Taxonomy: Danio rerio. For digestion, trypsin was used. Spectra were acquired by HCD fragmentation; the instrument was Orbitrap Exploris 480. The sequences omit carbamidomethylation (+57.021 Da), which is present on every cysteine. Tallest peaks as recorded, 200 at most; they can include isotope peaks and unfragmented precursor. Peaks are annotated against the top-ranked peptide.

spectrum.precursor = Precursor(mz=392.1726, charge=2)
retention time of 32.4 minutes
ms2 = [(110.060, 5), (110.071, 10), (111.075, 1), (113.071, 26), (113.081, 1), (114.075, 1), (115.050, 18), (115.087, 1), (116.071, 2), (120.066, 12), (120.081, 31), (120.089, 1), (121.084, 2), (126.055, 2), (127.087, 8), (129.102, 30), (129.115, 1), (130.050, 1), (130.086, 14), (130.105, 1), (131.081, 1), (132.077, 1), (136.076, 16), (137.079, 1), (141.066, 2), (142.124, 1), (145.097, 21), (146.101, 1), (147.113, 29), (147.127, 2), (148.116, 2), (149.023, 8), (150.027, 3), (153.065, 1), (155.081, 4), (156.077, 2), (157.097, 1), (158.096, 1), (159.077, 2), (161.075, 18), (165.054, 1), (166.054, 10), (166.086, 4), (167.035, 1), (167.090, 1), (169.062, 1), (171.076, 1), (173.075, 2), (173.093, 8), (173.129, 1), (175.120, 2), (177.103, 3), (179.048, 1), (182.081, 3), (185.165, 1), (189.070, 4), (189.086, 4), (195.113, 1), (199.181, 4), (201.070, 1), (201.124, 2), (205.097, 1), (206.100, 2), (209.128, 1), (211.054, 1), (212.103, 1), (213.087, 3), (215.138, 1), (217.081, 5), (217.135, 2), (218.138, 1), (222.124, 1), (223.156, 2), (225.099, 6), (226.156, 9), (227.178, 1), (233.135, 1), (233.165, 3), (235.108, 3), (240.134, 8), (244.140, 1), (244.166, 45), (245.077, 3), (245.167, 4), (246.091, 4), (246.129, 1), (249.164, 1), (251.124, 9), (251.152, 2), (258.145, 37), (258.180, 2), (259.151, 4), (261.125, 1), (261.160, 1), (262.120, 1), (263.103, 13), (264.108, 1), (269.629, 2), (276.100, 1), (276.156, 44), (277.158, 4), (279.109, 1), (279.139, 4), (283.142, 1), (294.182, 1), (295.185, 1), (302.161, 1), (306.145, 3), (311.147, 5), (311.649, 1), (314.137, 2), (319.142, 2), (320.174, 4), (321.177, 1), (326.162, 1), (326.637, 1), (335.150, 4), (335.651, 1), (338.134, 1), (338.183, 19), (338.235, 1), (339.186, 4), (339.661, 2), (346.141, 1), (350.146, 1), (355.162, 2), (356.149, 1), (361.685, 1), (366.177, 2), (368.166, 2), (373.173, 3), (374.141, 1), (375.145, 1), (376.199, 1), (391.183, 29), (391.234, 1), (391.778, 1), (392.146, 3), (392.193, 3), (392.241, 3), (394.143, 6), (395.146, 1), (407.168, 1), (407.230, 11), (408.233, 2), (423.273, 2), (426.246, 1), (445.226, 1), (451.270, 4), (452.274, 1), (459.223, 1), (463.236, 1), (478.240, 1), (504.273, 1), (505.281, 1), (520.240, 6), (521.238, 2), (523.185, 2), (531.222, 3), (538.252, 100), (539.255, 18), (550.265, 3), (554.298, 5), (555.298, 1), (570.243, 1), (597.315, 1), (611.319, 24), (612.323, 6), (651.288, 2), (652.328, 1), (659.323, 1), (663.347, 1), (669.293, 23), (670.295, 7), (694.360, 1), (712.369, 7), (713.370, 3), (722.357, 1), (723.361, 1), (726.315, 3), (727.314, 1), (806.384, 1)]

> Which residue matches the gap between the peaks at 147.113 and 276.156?
The two peaks differ by 129.043; this matches glutamate (E), residue mass 129.043.

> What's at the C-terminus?
That is lysine (K).

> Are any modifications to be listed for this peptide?
No reportable modification.

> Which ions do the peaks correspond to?
147.113 [y1] | 276.156 [y2] | 538.252 [y4] | 269.629 [y4 2+] | 669.293 [y5] | 335.150 [y5 2+] | 726.315 [y6] | 115.050 [b2] | 246.091 [b3] | 129.102 [y1-H2O] | 130.086 [y1-NH3] | 258.145 [y2-H2O] | 373.173 [y3-H2O] | 520.240 [y4-H2O] | 651.288 [y5-H2O] | 326.637 [y5-NH3 2+] | 375.145 [b4-H2O] | 161.075 [int. GM-CO] | 189.070 [int. GM] | 217.081 [int. DE-CO] | 235.108 [int. FD-CO] | 245.077 [int. DE] | 263.103 [int. FD] | 392.146 [int. FDE] | 394.143 [int. MFD] | 523.185 [int. MFDE] | 120.081 [imm(F)] | 121.084 [imm(F) M+1] | 148.116 [y1 M+1] | 259.151 [y2-H2O M+1] | 264.108 [int. FD M+1] | 277.158 [y2 M+1] | 335.651 [y5 2+ M+1] | 395.146 [int. MFD M+1] | 521.238 [y4-H2O M+1] | 539.255 [y4 M+1] | 670.295 [y5 M+1] | 727.314 [y6 M+1]

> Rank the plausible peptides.
- GGMFDEK, 0.90

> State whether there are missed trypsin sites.
No missed sites.

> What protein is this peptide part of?
Creatine kinase U-type, mitochondrial (ckmt1, Q7ZUN7), residues 152 to 158.